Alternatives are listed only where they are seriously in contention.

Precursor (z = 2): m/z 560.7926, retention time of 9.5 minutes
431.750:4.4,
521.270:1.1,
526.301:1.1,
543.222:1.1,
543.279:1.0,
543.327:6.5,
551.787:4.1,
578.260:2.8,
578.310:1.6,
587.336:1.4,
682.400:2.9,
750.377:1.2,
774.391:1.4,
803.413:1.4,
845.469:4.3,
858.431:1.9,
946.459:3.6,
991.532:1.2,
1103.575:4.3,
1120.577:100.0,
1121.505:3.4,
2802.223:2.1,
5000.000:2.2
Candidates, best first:
#1 EEYRPVATR: 0.99
Elemental formula: C48H77N15O16; Matched intensity: 85%; Backbone bonds with an ion: 5 of 8; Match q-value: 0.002; Observed mass: 1119.571 Da; Order not fixed by the main ion series: Y3-R4, P5-V6, A7-T8
Marked peaks: 431.75 y7²⁺ | 526.30 y5-NH3 | 543.33 y5 | 551.79 prec-H2O²⁺ | 578.26 b4 | 682.40 y6-NH3 | 774.39 b6 | 845.47 y7-NH3 | 946.46 b8 | 991.53 y8 | 1120.58 prec

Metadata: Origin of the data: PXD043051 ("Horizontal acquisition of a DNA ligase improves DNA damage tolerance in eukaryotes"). The sample was prepared from Adineta vaga. Sample details: material: whole animal soluble protein extract. The proteins were cleaved with trypsin. Spectra from timsTOF Pro.